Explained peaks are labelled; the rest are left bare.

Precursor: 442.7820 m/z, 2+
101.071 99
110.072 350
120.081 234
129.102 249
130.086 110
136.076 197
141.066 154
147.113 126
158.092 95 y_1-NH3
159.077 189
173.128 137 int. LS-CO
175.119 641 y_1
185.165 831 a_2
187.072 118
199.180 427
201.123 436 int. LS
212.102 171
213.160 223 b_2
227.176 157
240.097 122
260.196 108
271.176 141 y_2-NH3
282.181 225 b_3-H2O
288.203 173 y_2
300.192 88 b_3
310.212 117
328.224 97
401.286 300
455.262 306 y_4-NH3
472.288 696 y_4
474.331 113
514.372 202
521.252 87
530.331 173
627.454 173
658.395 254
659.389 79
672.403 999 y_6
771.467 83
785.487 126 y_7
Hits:
  VLSIPSLR (high, 99%)
Chemical formula: C40H73N11O11
Precursor error: +0.4 ppm
Explained intensity: 53%
From protein: Anthranilate synthase component I (trp-2, F5HB18)

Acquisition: The sample originates from Neurospora crassa. Recorded for this sample: strain: FGSC 2489; genotype: wild type; medium: Vogel's salts, pre-grown on 2% sucrose; treatment: glucomannodextrins; dose: 2 mM; time: 2 minute. The proteins underwent trypsin digestion. Measured on Q Exactive.